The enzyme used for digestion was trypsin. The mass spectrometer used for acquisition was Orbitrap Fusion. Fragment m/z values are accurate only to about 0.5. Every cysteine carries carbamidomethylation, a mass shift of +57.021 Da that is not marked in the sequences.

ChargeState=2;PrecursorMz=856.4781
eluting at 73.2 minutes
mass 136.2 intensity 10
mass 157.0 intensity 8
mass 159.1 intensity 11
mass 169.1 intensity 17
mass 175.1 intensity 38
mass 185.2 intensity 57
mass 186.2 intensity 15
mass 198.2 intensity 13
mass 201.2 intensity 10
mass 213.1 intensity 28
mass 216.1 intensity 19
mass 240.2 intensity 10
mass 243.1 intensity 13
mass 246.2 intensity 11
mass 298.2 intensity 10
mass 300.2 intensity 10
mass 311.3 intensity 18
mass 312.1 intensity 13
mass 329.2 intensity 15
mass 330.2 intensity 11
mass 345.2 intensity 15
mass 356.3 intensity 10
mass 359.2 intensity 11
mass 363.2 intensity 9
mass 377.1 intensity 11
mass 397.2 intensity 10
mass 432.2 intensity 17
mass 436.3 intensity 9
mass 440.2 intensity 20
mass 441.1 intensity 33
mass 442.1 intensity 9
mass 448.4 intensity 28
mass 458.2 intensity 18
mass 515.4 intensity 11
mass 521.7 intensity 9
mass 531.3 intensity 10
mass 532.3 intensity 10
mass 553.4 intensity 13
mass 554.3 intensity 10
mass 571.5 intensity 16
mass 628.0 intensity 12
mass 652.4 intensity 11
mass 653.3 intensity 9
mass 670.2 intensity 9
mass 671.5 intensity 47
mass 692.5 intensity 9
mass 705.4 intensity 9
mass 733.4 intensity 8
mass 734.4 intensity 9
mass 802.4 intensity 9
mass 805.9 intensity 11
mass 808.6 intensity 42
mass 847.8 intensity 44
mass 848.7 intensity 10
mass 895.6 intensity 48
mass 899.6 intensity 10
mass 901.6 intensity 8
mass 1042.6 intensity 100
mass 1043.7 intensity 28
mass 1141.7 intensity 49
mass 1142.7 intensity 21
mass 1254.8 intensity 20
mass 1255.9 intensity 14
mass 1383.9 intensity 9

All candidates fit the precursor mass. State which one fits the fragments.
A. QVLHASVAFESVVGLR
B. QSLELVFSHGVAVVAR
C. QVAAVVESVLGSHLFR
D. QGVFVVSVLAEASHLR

B

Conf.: very strong, 99%
Fragment assignments: {"175.1": "y1", "198.2": "b2-H2O", "216.1": "b2", "246.2": "y2", "311.3": "b3-H2O", "329.2": "b3", "345.2": "y3", "440.2": "b4-H2O", "448.4": "y9++", "458.2": "b4", "515.4": "y5", "553.4": "b5-H2O", "571.5": "y11++ or b5", "628.0": "y12++", "652.4": "b6-H2O", "671.5": "y7", "692.5": "y13++", "808.6": "y8", "847.8": "p-H2O++", "895.6": "y9", "1042.6": "y10", "1043.7": "y10 M+1", "1141.7": "y11", "1142.7": "y11 M+1", "1254.8": "y12", "1255.9": "y12 M+1", "1383.9": "y13"}